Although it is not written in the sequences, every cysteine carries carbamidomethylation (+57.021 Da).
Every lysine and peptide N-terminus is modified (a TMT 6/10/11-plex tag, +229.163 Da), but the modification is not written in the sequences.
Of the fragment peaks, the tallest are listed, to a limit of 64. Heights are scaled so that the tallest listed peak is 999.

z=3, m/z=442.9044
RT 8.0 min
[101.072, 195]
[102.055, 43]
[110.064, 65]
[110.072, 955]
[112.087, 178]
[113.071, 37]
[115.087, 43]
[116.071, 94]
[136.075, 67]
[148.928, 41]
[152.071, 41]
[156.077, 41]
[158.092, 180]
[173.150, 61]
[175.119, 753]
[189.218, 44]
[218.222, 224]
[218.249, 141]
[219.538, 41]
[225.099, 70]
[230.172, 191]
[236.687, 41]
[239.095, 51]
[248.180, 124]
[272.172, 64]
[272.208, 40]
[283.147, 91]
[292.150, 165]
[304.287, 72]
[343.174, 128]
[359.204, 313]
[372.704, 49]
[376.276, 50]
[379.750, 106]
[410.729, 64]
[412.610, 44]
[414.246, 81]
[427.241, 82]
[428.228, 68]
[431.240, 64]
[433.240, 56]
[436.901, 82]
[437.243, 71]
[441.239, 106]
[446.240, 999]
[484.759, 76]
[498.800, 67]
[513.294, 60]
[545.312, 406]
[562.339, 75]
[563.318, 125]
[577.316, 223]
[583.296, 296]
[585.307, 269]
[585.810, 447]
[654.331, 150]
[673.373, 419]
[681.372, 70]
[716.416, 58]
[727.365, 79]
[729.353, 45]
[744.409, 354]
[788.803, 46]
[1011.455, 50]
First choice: SEVQAHSPSR (0.99)
Precursor error: +1.7 ppm
Cleavages seen: 7 of 9
From protein: Microtubule-associated protein 2 (Map2, P15146)
Taxon: Rattus norvegicus
Neutral mass: 1325.691 Da
Stretches of unproven order: S1-E2, P8-S9
Explained peaks:
Imm-Q 101.072
Imm-E 102.055
Imm-H 110.072
Imm-R-NH3 112.087
y1-NH3 158.092
y1 175.119
int(HS) 225.099
intact tag 230.172
y5-H2O(2+) 283.147
y5(2+) 292.150
y3 359.204
y4-H2O 428.228
parent-H2O(3+) 436.901
b6(2+) 441.239
b2 446.240
b7(2+) 484.759
b3 545.312
y5 583.296
y6 654.331
b4 673.373
a5 716.416
b5 744.409

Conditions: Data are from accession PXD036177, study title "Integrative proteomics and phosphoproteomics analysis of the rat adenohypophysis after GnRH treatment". Sample source (organism): Rattus norvegicus. The sample: material: adenohypophysis; multiplexed conditions: negative control and GnRH (gonadorelin) treated. Proteolytic enzyme: trypsin. Mass spectrometer Q Exactive HF, fragmentation HCD.